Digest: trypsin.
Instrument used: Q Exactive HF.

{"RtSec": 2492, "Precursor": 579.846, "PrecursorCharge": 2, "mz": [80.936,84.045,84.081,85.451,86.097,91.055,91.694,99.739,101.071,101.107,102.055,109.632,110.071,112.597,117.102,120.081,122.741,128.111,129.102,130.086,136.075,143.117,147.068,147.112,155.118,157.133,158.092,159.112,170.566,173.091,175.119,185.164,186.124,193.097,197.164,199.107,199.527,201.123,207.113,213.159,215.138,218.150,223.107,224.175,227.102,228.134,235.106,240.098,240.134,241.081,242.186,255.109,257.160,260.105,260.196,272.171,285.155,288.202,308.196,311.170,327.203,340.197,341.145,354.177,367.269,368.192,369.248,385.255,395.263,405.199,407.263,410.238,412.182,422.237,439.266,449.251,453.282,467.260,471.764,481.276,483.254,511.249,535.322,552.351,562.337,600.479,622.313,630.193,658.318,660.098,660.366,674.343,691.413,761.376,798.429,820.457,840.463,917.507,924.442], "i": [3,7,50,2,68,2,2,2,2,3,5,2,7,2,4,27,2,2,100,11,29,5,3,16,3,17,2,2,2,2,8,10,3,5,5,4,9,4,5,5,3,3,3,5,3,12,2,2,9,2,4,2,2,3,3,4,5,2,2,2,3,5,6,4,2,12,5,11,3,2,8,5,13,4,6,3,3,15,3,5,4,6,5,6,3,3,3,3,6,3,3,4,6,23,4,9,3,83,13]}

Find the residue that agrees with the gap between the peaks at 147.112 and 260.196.
Spacing 113.084 -> leucine or isoleucine (L/I), residue mass 113.084.

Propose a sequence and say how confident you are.
#1 KLPENAVFLK (0.99)

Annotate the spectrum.
84.045 (imm(E-18)) | 84.081 (imm(K-17)) | 86.097 (imm(L/I)) | 101.107 (a1) | 102.055 (imm(E)) | 120.081 (imm(F)) | 129.102 (y1-18) | 130.086 (y1-17) | 147.112 (y1) | 224.175 (b2-18) | 242.186 (b2) | 260.196 (y2) | 285.155 (NAV internal) | 341.145 (PEN internal) | 407.263 (y3) | 412.182 (PENA internal) | 511.249 (PENAV internal) | 658.318 (PENAVF internal) | 691.413 (y6) | 820.457 (y7) | 917.507 (y8)